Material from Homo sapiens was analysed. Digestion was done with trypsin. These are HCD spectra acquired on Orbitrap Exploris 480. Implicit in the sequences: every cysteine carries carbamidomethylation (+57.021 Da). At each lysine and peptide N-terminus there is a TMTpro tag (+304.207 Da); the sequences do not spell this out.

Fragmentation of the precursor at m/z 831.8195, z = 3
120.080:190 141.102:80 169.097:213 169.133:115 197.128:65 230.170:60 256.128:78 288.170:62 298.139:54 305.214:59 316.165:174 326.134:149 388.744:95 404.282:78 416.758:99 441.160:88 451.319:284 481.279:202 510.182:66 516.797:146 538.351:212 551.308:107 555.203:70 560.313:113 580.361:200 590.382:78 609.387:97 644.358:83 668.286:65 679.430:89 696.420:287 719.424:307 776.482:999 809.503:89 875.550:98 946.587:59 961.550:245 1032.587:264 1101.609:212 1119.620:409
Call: VSVQ(deam)LEASPAFLAVPVEK (prob. 0.99)
Modifications: deamidation on Q4
Molecular formula: C103[13C]14H191N21[15N]4O33
Calculated mass: 2492.4387 Da
Share of listed intensity explained: 68%
Bonds covered: 12 of 17
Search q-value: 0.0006
From protein: Alpha-2-macroglobulin (A2M, P01023)
Position in protein: 824-841
Organism: Homo sapiens
Neutral mass: 2492.437 Da
Residues whose order the peaks leave open: S2-V3, L5-E6, P9-L12
Assignments:
120.080 190 imm F
141.102 80 PA-CO internal
169.097 213 PA internal
169.133 115 VP-CO internal
197.128 65 VP internal
230.170 60 ?
256.128 78 ASP internal
288.170 62 ?
298.139 54 ?
305.214 59 intact tag
316.165 174 PAF internal
326.134 149 ?
388.744 95 y4^2
404.282 78 b1
416.758 99 ?
441.160 88 ?
451.319 284 y1
481.279 202 ?
510.182 66 ?
516.797 146 ?
538.351 212 ?
551.308 107 ?
555.203 70 ?
560.313 113 ?
580.361 200 y2
590.382 78 b3
609.387 97 ?
644.358 83 ?
668.286 65 ?
679.430 89 y3
696.420 287 ?
719.424 307 b4
776.482 999 y4
809.503 89 ?
875.550 98 y5
946.587 59 y6
961.550 245 b6
1032.587 264 b7
1101.609 212 b8-H2O
1119.620 409 b8